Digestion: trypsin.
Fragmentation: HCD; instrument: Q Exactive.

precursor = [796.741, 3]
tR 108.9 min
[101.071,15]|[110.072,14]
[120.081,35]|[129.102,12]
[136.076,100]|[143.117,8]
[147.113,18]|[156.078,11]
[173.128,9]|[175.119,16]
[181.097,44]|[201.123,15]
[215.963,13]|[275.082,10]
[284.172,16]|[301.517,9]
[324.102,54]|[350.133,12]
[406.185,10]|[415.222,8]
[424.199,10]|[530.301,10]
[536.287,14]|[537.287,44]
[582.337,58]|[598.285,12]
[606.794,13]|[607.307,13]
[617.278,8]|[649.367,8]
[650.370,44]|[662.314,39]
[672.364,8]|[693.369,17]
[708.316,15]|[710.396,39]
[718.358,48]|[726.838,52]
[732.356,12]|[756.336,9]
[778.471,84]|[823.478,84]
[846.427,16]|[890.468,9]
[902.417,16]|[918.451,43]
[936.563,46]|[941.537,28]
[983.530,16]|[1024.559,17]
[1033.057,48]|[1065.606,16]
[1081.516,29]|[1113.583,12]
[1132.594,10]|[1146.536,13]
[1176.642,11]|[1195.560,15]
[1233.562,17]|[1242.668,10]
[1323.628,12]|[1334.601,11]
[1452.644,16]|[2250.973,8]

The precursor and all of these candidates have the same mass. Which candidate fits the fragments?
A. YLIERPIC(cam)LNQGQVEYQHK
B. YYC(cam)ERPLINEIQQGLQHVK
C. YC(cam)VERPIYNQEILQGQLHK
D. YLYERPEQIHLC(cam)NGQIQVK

Option C, YC(cam)VERPIYNQEILQGQLHK. The number of matched b and y ions is 2 for A, 1 for B, 18 for C and 1 for D.

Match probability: 99%
Annotation: 136.08 Y immonium | 823.48 y7 | 582.34 y5 | 324.10 b2 | 726.84 b11(2+) | 1033.06 y17(2+) | 936.56 y8 | 918.45 b7 | 710.40 y6 | 662.31 b10(2+) | 1081.52 b8 | 147.11 y1 | 693.37 y6-NH3 | 1024.56 y17-NH3(2+) | 284.17 y2 | 1065.61 y9 | 983.53 y16(2+) | 1195.56 b9 | 708.32 b5 | 101.07 Q immonium | 110.07 H immonium | 129.10 y1-H2O | 598.29 b9(2+) | 1323.63 b10 | 1176.64 y10-NH3